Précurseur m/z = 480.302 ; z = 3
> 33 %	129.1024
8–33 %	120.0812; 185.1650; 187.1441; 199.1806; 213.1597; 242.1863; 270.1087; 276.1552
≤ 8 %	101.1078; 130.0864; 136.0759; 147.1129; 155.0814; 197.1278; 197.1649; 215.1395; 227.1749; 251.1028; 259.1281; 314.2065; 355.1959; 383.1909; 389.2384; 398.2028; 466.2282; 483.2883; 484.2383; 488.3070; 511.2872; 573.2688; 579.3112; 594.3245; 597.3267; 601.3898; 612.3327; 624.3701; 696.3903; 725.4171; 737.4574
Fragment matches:
276.1552,y2 +KE
389.2384,y3 +I
488.3070,y4 +V
601.3898,y5 +L
227.1749,b2 +LL
624.3701,b6
737.4574,b7 +L
259.1281,y2-NH3
199.1806,a2
270.1087,internal PGD
314.2065,internal TLV
383.1909,internal PGDL
398.2028,internal KPGD
484.2383,internal PGDLT
597.3267,internal PGDLTL
101.1078,K immonium
Possible identities:
1. LLKPGDLTLVIKE (99%)
Mods: none; Formula: C67H119N15O19; Calculated monoisotopic mass: 1437.8807 Da; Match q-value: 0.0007; Measured neutral mass: 1437.884 Da; Order taken from the database: K3-D6, K12-E13

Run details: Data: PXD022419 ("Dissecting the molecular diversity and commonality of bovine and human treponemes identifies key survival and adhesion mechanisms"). Experimental condition: material: cell pellet. Cleaved with trypsin. Mass spectrometer: Q Exactive.